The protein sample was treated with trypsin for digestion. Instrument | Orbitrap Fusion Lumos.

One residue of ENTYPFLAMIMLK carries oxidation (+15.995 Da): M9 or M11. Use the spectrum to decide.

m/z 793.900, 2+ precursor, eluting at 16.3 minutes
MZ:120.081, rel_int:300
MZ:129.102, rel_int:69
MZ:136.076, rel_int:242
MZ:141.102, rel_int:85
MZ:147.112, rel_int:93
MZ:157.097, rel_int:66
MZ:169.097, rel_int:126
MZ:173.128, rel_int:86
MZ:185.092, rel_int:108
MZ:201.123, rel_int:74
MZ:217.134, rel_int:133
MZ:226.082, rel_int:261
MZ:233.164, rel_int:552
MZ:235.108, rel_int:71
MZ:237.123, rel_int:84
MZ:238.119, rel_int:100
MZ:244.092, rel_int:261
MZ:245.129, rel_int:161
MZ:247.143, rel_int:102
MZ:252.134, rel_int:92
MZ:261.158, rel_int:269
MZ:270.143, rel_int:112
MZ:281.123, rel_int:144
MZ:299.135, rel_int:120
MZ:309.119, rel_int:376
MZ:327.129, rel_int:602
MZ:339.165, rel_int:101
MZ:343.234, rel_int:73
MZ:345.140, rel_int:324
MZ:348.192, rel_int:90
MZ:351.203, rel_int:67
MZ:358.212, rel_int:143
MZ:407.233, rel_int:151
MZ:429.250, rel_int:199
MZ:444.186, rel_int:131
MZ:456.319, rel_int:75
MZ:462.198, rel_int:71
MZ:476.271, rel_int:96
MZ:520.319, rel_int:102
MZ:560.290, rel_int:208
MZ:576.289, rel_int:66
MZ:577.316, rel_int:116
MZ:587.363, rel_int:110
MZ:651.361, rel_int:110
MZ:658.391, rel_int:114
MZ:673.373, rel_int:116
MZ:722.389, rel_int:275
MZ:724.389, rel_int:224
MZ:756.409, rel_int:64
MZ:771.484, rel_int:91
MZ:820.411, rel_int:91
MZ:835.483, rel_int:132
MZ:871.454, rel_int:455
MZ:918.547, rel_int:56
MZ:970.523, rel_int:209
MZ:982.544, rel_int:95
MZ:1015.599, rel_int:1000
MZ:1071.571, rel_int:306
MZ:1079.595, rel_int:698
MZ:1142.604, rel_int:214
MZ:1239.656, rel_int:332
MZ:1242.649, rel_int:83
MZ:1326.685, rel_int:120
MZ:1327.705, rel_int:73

The modification lies on M11, hence ENTYPFLAMIM[Oxidation]LK. Fits M11, not M9: y3 at 407.233 and y4 at 520.319.

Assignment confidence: 99%
Ions assigned: 120.081 is imm F, 129.102 is y1-H2O, 136.076 is imm Y, 147.112 is y1, 226.082 is b2-H2O, 244.092 is b2, 327.129 is b3-H2O, 343.234 is y3-CH4SO, 345.140 is b3, 358.212 is int PFL, 407.233 is y3, 429.250 is int PFLA, 456.319 is y4-CH4SO, 520.319 is y4, 560.290 is int PFLAM, 651.361 is y5, 658.391 is y6-CH4SO, 673.373 is int PFLAMI, 722.389 is y6, 835.483 is y7, 918.547 is y8-CH4SO, 982.544 is y8, 1015.599 is y9-CH4SO, 1079.595 is y9, 1242.649 is y10, 1326.685 is y11-NH3